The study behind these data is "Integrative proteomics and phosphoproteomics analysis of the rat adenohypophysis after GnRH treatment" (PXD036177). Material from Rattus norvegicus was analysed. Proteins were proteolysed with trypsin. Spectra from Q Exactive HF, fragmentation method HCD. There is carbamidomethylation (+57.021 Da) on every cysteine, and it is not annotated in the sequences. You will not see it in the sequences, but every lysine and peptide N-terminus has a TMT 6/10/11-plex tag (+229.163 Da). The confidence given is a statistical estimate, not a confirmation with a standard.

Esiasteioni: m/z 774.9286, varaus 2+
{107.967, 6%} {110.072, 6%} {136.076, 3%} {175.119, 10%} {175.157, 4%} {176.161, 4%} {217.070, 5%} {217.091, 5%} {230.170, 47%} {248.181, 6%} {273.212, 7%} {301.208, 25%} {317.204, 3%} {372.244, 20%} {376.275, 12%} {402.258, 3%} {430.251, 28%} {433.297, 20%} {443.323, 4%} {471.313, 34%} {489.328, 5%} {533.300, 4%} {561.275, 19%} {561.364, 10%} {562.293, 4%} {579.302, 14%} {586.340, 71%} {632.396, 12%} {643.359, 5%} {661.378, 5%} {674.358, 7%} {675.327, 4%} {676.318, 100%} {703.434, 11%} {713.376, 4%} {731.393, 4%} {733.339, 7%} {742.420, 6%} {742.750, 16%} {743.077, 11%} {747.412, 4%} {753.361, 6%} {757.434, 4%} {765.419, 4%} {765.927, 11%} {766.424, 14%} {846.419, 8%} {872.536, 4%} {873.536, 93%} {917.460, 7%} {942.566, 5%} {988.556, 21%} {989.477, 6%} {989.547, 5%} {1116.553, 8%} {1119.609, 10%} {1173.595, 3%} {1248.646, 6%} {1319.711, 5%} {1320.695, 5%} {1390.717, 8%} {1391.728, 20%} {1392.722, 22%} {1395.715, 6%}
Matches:
1) AEMN[Deamidated]GLAAQGK 99%
Modifications: deamidation on N4; Formula: C60[13C]8H115N15[15N]2O21S; Error: +2.8 ppm; Intensity explained: 55%; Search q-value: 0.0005
Annotation:
ion	m/z
y1+ +K	376.28
y2+ +G	433.30
y3+ +Q	561.36
y4+ +A	632.40
y5+ +A	703.43
y7+ +GL	873.54
y8+ +N[Deamidated]	988.56
y9+ +M	1119.61
y10+ +E	1248.65
b1+ +A	301.21
b2+ +E	430.25
b4+ +MN[Deamidated]	676.32
b5+ +G	733.34
b6+ +L	846.42
b7+ +A	917.46
b9+ +AQ	1116.55
b10+ +G	1173.60
a1+	273.21
a2+	402.26
a3+	533.30
precursor-H2O++	765.93
precursor-NH3++	766.42
cleaved tag	230.17